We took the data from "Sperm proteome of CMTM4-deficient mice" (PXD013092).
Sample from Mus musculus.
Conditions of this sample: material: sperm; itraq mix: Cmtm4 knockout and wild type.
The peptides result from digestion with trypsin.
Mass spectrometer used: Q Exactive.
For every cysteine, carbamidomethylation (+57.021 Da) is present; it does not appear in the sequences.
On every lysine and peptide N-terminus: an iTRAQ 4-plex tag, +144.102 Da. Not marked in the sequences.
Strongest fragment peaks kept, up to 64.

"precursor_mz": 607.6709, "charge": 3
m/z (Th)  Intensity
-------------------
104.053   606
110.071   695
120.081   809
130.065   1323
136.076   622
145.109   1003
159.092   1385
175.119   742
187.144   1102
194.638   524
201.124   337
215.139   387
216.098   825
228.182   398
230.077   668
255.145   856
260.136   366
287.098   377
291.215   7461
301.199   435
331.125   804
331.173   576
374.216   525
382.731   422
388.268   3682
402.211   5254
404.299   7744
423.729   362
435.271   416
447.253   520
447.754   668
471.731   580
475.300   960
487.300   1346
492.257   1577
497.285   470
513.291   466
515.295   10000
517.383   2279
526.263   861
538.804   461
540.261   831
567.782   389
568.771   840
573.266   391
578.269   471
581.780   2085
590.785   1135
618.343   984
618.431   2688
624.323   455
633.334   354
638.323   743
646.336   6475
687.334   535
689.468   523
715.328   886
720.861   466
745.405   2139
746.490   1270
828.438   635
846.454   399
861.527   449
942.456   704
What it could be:
  DAALMVTNDGATILK: 99%
Theoretical neutral mass: 1819.9957 Da | Share of listed intensity explained: 67% | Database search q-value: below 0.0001 | Protein match: T-complex protein 1 subunit beta (Cct2, P80314) | Organism: Mus musculus | Neutral mass: 1819.991 Da | Stretches of unproven order: N8-D9
Peaks accounted for: 291.215 is y1, 404.299 is y2, 517.383 is y3, 618.431 is y4, 689.468 is y5, 746.490 is y6, 538.804 is y9²⁺, 260.136 is b1, 331.173 is b2, 402.211 is b3, 515.295 is b4, 646.336 is b5, 745.405 is b6, 846.454 is b7, 497.285 is b4-H2O, 828.438 is b7-H2O, 374.216 is a3, 487.300 is a4, 618.343 is a5, 187.144 is internal TI-CO, 201.124 is internal VT, 215.139 is internal TI, 216.098 is internal TN, 230.077 is internal ND, 287.098 is internal NDG, 331.125 is internal TND, 104.053 is imm M, 145.109 is tag ion